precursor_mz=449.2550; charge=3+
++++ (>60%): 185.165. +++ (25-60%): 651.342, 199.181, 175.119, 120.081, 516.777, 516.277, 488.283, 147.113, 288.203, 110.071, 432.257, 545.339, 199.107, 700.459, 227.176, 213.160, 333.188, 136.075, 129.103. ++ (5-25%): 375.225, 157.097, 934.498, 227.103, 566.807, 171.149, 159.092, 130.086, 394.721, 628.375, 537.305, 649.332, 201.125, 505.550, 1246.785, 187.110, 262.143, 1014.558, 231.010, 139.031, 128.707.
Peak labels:
175.119,y1
333.188,y3
432.257,y4
545.339,y5
516.777,y10(2+)
227.176,b2
628.375,y6-CH4SO
537.305,b6-H2O
199.181,a2
Best match: LLSPGSVM[+15.9949]LVSAR
ID confidence: 0.99
Modified residues: oxidation on M8
Precursor mass error: -0.3 ppm
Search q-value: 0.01
Protein: Sepiapterin reductase (Spr, Q64105)
Location: 31-43
Observed mass: 1344.743 Da
Order not shown by the fragments: P4-M8, S11-A12

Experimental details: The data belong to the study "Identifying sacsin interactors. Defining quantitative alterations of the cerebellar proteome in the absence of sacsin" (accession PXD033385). Species listed for the study: Homo sapiens and Mus musculus. The study asks what sacsin, the protein lost in the neurodegenerative ataxia ARSACS, does in neurons. Endogenous sacsin was immunoprecipitated from SH-SY5Y cells differentiated into neurons, with SACS knockout cells as the negative control, to find its interactors. Label-free proteomics compared cerebella of 5-month-old Sacs knockout and wild-type mice (3 each, each injected twice). Protease used: trypsin. Fragmentation was carried out by HCD.